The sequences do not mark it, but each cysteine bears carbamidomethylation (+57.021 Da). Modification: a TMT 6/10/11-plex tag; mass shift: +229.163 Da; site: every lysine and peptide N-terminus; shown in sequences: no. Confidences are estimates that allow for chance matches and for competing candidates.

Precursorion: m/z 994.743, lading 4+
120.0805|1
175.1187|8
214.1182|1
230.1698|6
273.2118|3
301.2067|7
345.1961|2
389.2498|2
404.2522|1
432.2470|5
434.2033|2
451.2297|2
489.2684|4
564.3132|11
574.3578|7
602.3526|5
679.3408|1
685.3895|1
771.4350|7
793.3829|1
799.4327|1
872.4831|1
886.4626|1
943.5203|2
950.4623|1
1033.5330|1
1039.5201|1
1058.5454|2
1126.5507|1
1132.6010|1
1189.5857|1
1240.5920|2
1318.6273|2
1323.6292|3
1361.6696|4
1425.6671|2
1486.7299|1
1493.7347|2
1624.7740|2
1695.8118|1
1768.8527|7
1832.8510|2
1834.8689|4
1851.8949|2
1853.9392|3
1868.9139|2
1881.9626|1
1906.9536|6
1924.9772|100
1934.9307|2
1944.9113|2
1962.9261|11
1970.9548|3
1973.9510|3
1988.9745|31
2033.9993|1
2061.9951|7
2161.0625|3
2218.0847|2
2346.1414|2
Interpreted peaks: 175.1187 -> y1, 389.2498 -> y3, 771.4350 -> y7, 872.4831 -> y8, 943.5203 -> y9, 1058.5454 -> y10, 1189.5857 -> y11, 1318.6273 -> y12, 345.1961 -> b1, 679.3408 -> b7(2+), 1486.7299 -> b8, 1834.8689 -> b11, 1962.9261 -> b12, 2061.9951 -> b13, 2161.0625 -> b14, 2218.0847 -> b15, 2346.1414 -> b16, 1944.9113 -> b12-18, 1934.9307 -> a12, 2033.9993 -> a13, 120.0805 -> Imm-F, 230.1698 -> tag ion
First choice: N(deam)HEEEMKEFSNQVVGQVNVEMDATPGIDLTR
Confidence: 98%
Formula: C163[13C]8H273N43[15N]2O59S2; Theoretical neutral mass: 3974.9396 Da; Bond coverage: 17 of 30; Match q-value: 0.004; Protein match: Keratin, type I cytoskeletal 13 (KRT13, P13646); Position in protein: 242-272; Taxon: Homo sapiens; Order not shown by the fragments: H2-K7, F9-N11, V17-V19, P25-D28, L29-T30

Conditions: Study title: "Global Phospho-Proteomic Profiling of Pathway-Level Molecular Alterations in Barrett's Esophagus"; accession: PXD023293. Sample origin: Homo sapiens. The sample: material: esophageal biopsy; multiplexed: Barrett's esophagus, paired adjacent normal and non-Barrett's control biopsies. Enzyme used for proteolysis: trypsin. Mass spectrometer used: Q Exactive HF-X. Peaks come from MaxQuant's processed lists, in which most multiply charged fragments are given as 1+.